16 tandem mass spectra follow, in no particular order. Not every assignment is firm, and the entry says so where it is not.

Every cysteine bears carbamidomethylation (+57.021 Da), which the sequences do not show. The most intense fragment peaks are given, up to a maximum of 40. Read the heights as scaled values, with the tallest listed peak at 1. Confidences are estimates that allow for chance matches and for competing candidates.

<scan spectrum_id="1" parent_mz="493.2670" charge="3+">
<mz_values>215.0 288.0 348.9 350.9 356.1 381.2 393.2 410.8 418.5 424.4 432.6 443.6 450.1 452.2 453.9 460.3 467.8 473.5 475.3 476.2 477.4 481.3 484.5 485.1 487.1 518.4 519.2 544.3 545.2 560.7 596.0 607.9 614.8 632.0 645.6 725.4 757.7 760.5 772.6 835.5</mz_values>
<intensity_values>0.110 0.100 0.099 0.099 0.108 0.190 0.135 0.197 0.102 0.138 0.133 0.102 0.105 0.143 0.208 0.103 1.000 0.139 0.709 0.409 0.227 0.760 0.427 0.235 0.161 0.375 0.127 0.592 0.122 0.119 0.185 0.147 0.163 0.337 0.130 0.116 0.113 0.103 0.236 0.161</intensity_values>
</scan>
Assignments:
  288.0 y2
  350.9 y7^2
  418.5 b9^2
  467.8 b10^2
  473.5 y4
  544.3 y5
  545.2 y5+i
  560.7 b12^2
  596.0 b13^2
  835.5 b9
Likeliest peptide: DNHIAVAGGVANAIR
Confidence: 99%
Competing matches: none found
Formula: C62H104N22O20 | Error: -0.4 ppm | From protein: nicotinate-nucleotide diphosphorylase (carboxylating) (KP509_17G004700, A0A8T2ST97) | Location: 237-251 | Neutral mass: 1476.779 Da

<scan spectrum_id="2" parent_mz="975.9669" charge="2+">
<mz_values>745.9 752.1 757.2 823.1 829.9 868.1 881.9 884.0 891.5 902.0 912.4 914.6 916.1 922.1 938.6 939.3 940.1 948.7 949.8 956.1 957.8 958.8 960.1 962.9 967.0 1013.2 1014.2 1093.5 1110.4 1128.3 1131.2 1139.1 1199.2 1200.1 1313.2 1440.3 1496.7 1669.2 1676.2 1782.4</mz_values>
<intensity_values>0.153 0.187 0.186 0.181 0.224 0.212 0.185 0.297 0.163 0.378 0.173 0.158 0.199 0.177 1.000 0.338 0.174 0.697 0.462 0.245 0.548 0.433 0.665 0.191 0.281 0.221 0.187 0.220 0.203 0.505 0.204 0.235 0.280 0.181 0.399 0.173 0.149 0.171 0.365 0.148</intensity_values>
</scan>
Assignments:
  752.1 b7
  823.1 b8
  884.0 y7
  967.0 precursor-H2O^2
  1013.2 y8
  1128.3 y9
  1199.2 y10
  1200.1 y10+i
  1440.3 y12
  1676.2 b15
  1782.4 y15
Likeliest peptide: APITQQLADESDEDYKK
Confidence: 99%
Competing matches: none found
Formula: C83H131N21O33 | Error: -1.3 ppm | From protein: NAD-dependent epimerase/dehydratase domain-containing protein (KP509_11G048000, A0A8T2TU57) | Location: 108-124 | Neutral mass: 1949.919 Da

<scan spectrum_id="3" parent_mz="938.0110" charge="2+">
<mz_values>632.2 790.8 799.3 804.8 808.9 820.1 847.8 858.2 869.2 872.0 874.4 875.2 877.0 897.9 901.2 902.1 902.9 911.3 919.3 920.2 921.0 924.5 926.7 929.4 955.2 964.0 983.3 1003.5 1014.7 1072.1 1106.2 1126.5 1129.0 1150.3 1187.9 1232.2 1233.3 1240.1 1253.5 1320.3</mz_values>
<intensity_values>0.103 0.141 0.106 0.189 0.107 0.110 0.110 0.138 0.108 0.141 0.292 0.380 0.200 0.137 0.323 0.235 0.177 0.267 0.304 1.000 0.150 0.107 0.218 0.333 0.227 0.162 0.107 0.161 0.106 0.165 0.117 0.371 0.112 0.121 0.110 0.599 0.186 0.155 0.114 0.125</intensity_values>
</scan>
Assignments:
  874.4 y8
  929.4 precursor-H2O^2
  1003.5 y9-H2O
Likeliest peptide: QILTVNGQFPGPSVYVR
Confidence: 60%
Competing matches: another sequence or form - 40%
Neutral mass: 1874.007 Da

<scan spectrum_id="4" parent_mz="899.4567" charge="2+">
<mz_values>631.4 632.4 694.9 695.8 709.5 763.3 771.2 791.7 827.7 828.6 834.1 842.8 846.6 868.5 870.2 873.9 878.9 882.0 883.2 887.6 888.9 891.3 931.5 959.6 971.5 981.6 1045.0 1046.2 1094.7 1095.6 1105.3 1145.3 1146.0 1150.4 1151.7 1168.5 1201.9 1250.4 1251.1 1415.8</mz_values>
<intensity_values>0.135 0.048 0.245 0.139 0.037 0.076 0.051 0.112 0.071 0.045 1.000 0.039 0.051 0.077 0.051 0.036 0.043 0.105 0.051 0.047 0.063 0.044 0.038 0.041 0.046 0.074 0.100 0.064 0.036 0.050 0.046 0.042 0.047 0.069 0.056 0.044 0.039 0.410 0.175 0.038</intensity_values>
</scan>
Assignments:
  971.5 y8
Likeliest peptide: NGVIAADSVTFNYLEGK
Confidence: 60%
Competing matches: another sequence or form - 40%
Neutral mass: 1796.899 Da

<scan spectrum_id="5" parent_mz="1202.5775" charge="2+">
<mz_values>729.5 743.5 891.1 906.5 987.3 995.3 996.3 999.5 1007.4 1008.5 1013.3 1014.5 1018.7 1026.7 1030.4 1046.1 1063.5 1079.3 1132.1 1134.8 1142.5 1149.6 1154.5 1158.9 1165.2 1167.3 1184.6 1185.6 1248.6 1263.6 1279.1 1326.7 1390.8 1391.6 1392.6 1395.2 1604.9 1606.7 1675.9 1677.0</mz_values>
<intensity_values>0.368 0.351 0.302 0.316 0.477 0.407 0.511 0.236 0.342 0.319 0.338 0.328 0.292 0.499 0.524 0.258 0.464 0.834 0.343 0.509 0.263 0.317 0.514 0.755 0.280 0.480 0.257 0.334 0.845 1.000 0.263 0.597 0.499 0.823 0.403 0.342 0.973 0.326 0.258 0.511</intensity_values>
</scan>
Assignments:
  729.5 b8
  743.5 y6
  906.5 y7
  1007.4 y8
  1013.3 b11
  1149.6 y10
  1167.3 y22^2
  1263.6 y11
  1326.7 b14
  1391.6 y12
  1392.6 y12+i
  1604.9 y14
  1675.9 y15
Likeliest peptide: AGDADEAVANVQNAATYNNNLLR
Confidence: 90%
Competing matches: none found
Formula: C99H158N32O38 | Error: -0.4 ppm | From protein: glucan endo-1,3-beta-D-glucosidase (KP509_29G070700, A0A8T2R9W6) | Location: 272-294 | Neutral mass: 2403.140 Da

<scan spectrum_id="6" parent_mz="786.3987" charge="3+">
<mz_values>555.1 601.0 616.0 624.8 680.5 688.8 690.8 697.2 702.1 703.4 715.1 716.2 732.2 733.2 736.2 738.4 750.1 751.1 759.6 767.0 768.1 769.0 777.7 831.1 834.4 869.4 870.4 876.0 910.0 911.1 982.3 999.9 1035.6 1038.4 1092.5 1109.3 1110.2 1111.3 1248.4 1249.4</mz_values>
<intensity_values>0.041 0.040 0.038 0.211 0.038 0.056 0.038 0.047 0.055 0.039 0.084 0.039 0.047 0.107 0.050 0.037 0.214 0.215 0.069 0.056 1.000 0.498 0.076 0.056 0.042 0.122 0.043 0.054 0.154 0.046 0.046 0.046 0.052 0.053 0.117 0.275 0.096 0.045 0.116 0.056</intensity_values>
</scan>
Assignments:
  624.8 y12^2
  688.8 b12^2
  715.1 b13-H2O^2
  768.1 b14^2
  910.0 y8
  911.1 y8+i
  999.9 b18^2
  1038.4 y10
  1092.5 b20^2 or b9-NH3
  1109.3 b9
  1110.2 b9+i
  1248.4 y12
  1249.4 y12+i
Likeliest peptide: LAM(+15.99)QEFM(+15.99)ILPIGASSFTEALR
Confidence: 90%
Competing matches: none found
Formula: C105H169N25O32S2 | Error: -2.7 ppm | From protein: phosphopyruvate hydratase (KP509_08G051400, A0A8T2UCE3) | Location: 222-242 | Neutral mass: 2356.174 Da

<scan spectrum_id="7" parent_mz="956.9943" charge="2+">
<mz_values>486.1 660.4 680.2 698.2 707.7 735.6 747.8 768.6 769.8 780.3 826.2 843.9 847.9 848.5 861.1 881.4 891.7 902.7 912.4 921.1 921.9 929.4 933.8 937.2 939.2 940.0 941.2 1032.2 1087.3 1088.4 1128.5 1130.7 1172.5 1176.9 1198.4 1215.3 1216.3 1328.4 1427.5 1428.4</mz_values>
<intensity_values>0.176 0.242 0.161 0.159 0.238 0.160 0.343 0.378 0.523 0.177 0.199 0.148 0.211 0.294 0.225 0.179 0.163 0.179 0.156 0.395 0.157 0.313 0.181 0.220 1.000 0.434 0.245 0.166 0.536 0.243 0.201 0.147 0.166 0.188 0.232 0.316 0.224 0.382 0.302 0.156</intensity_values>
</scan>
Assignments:
  486.1 b5
  680.2 b7-H2O
  698.2 b7
  826.2 b8
  1087.3 y10
  1088.4 y10+i
  1198.4 y11-NH3
  1215.3 y11
  1216.3 y11+i
  1328.4 y12
  1427.5 y13
  1428.4 y13+i
Likeliest peptide: MPTGVVLQGEDIQEAAVR
Confidence: 90%
Competing matches: none found
Formula: C81H137N23O28S | Error: +0.9 ppm | From protein: Nudix hydrolase domain-containing protein (KP509_09G087200, A0A8T2U4F5) | Location: 138-155 | Neutral mass: 1911.974 Da

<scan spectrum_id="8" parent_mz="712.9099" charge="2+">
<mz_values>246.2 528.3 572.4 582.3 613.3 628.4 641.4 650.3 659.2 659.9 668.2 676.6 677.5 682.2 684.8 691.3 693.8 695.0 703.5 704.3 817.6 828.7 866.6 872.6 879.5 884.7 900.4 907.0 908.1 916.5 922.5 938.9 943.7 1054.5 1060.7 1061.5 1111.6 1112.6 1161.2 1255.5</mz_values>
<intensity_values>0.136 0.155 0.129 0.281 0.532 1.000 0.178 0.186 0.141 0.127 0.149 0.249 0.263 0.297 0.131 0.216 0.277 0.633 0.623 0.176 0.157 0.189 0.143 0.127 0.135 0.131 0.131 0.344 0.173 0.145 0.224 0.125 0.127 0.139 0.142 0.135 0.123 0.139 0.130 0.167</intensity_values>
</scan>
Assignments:
  246.2 y2
  613.3 y12^2
  703.5 precursor-H2O^2
  828.7 y8
  1054.5 y10
  1111.6 y11
Likeliest peptide: VTLGPEGELGLIAR
Confidence: 90%
Competing matches: none found
Formula: C63H109N17O20 | Error: +1.2 ppm | From protein: glucose-6-phosphate 1-epimerase (KP509_24G045200, A0A8T2RUH7) | Location: 151-164 | Neutral mass: 1423.805 Da

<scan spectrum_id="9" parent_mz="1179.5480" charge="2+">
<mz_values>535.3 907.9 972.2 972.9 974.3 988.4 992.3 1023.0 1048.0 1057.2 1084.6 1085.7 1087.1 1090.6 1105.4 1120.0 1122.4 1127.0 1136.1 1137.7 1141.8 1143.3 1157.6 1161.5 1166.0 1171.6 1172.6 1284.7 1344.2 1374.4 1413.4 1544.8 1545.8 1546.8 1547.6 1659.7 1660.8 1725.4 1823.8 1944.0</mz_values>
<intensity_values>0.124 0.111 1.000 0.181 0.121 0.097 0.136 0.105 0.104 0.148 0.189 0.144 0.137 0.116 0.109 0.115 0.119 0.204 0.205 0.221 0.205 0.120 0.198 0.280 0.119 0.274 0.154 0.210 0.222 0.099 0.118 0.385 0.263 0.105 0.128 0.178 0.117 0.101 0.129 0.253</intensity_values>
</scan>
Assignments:
  535.3 y4
  972.2 y17^2
  1023.0 y18^2
  1084.6 y9
  1085.7 y9+i
  1087.1 y19^2
  1171.6 y10
  1172.6 y10+i
  1284.7 y11
  1544.8 y13
  1545.8 y13+i
  1659.7 y14
  1660.8 y14+i
  1823.8 b17
Likeliest peptide: GQETPGEDPYLSSEYAVNFVR
Confidence: 90%
Competing matches: none found
Formula: C104H152N26O37 | Error: +0.1 ppm | From protein: Fibronectin type III-like domain-containing protein (KP509_31G017600, A0A8T2QXR9) | Location: 176-196 | Neutral mass: 2357.081 Da

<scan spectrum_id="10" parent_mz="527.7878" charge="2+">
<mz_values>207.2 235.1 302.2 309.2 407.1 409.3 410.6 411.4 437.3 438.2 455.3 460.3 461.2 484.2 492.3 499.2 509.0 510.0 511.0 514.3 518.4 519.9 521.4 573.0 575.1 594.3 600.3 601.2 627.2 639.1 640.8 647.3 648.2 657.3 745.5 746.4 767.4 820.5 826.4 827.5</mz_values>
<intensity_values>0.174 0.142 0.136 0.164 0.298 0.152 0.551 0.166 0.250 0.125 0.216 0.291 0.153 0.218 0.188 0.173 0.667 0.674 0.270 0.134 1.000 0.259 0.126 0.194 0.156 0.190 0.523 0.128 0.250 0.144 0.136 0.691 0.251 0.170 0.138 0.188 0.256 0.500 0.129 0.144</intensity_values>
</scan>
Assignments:
  207.2 a2
  235.1 b2
  410.6 y6^2
  492.3 y7^2
  518.4 precursor-H2O^2
  639.1 b5
  657.3 y5
  767.4 b6
  820.5 y6
Likeliest peptide: AYYQLQLR
Confidence: 95%
Competing matches: none found
Formula: C49H75N13O13 | Error: +0.3 ppm | Neutral mass: 1053.561 Da

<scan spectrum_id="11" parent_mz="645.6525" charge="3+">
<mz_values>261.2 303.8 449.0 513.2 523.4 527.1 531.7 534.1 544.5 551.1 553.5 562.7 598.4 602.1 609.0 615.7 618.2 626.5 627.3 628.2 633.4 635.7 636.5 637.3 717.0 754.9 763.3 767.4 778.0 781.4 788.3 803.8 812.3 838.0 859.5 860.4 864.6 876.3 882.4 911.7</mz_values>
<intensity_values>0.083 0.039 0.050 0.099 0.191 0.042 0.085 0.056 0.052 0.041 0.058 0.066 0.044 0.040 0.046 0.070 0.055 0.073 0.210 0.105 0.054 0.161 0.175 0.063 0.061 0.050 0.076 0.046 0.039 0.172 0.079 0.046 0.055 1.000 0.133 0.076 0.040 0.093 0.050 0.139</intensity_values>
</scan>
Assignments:
  261.2 b2
  618.2 b5
  633.4 y6-H2O
  717.0 y13^2
  781.4 y14^2
  812.3 b7
  838.0 y15^2
  859.5 b15^2
  882.4 y8
  911.7 y16^2
Likeliest peptide: IFLEDGHQLACAQSFAK
Confidence: 99%
Competing matches: none found
Formula: C86H131N23O26S | Error: +0.0 ppm | Neutral mass: 1933.936 Da

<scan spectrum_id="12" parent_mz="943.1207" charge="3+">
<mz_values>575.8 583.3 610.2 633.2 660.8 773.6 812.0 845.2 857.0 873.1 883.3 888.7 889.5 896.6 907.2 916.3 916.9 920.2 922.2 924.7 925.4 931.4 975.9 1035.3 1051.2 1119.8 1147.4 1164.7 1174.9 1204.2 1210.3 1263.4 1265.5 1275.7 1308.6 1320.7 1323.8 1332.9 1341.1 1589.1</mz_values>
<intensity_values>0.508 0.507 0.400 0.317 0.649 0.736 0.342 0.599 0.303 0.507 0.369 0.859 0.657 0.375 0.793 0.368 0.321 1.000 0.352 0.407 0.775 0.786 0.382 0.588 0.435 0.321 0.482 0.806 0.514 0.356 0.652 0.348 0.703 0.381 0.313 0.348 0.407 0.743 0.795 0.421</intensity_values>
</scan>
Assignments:
  575.8 b10^2
  660.8 b12^2
  888.7 y17^2
  920.2 y9
  922.2 b8
  1051.2 b9
  1263.4 b11
  1265.5 y12
  1320.7 b12
  1341.1 b25^2
Likeliest peptide: ASEFKDPFEVIGELTDENSSDGSLLK
Confidence: 90%
Competing matches: none found
Formula: C123H191N29O47 | Error: -1.6 ppm | From protein: Lipoxygenase (KP509_04G085100, A0A8T2UYV8) | Location: 408-433 | Neutral mass: 2826.340 Da

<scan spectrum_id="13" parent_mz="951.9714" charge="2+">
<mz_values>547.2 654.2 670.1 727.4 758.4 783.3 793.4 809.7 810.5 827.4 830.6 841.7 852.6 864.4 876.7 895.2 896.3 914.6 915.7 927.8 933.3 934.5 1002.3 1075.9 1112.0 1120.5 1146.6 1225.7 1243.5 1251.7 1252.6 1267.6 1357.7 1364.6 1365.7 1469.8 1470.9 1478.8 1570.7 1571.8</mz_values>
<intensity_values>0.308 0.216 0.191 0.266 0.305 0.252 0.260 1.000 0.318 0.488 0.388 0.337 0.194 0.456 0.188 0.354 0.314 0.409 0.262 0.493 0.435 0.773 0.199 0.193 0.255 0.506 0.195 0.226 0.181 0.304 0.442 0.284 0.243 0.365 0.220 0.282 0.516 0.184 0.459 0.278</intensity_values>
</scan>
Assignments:
  547.2 y5
  783.3 b6
  793.4 y7
  864.4 y8
  1120.5 y10
  1251.7 y11
  1364.6 y12
  1365.7 y12+i
  1570.7 b13
  1571.8 b13+i
Likeliest peptide: FDYILMQQAFVDVDAK
Confidence: 90%
Competing matches: none found
Formula: C88H131N19O26S | Error: +2.6 ppm | From protein: Ketol-acid reductoisomerase, chloroplastic (KP509_24G016100, A0A8T2RVR6) | Location: 537-552 | Neutral mass: 1901.928 Da

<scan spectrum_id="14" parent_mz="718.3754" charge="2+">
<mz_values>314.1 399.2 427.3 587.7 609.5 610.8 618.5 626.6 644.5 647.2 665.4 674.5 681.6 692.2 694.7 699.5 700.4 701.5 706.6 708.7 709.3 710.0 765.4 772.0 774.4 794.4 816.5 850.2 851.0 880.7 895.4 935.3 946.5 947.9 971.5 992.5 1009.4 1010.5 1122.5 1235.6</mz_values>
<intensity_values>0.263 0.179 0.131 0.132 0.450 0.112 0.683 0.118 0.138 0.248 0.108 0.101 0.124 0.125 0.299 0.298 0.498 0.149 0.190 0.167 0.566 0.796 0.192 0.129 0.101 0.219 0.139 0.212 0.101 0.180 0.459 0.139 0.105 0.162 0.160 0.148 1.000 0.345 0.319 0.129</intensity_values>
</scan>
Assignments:
  314.1 b3
  399.2 y3-H2O or a4
  427.3 b4
  609.5 y10-H2O^2
  618.5 y10^2
  647.2 y5
  709.3 precursor-H2O^2
  794.4 y6
  895.4 y7
  992.5 y8-NH3
  1009.4 y8
  1010.5 y8+i
  1122.5 y9
  1235.6 y10
Likeliest peptide: SILINTFDDLER
Confidence: 99%
Competing matches: none found
Formula: C63H102N16O22 | Error: +0.5 ppm | Neutral mass: 1434.736 Da

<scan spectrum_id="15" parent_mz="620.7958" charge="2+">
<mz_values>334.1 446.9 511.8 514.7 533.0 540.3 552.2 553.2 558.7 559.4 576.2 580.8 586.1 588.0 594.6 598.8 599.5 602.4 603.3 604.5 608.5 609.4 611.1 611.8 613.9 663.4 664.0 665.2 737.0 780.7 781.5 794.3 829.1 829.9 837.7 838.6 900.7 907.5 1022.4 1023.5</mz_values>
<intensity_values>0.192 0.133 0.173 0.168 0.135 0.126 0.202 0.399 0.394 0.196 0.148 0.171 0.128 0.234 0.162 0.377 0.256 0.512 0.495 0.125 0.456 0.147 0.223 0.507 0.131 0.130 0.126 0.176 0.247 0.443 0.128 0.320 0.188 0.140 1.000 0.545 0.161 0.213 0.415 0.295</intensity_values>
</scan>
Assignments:
  334.1 b3
  511.8 y8^2
  552.2 y4
  611.8 precursor-H2O^2
  794.3 y6
  907.5 y7
  1022.4 y8
  1023.5 y8+i
Likeliest peptide: FADLNQEEFK
Confidence: 90%
Competing matches: none found
Formula: C56H81N13O19 | Error: -0.1 ppm | From protein: Uncharacterized protein (KP509_04G100700, A0A8T2V292) | Location: 97-106 | Neutral mass: 1239.577 Da

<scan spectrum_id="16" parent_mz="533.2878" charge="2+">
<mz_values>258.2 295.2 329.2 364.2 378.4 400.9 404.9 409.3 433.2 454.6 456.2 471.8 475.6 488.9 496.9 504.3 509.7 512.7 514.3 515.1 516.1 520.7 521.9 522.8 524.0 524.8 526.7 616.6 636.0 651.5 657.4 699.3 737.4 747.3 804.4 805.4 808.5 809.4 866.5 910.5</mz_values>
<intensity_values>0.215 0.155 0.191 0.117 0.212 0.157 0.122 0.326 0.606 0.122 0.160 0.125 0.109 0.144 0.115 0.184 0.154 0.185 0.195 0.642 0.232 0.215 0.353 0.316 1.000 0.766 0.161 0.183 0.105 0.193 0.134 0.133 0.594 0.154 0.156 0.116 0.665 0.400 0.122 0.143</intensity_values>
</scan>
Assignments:
  258.2 b3
  329.2 b4
  404.9 y7^2
  409.3 y3
  454.6 y8^2
  524.0 precursor-H2O^2
  657.4 b7
  737.4 y6
  804.4 b8
  808.5 y7
  809.4 y7+i
Likeliest peptide: TGVASQIFSR
Confidence: 99%
Competing matches: none found
Formula: C46H76N14O15 | Error: -0.4 ppm | From protein: FAS1 domain-containing protein (KP509_02G093300, A0A8T2VCM0) | Location: 53-62 | Neutral mass: 1064.561 Da

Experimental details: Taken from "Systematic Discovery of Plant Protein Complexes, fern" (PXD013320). Sample organism: Ceratopteris richardii. The enzyme used for digestion was trypsin. MS instrument: Orbitrap Fusion. Fragments were measured at unit resolution, so match them within 0.5 m/z.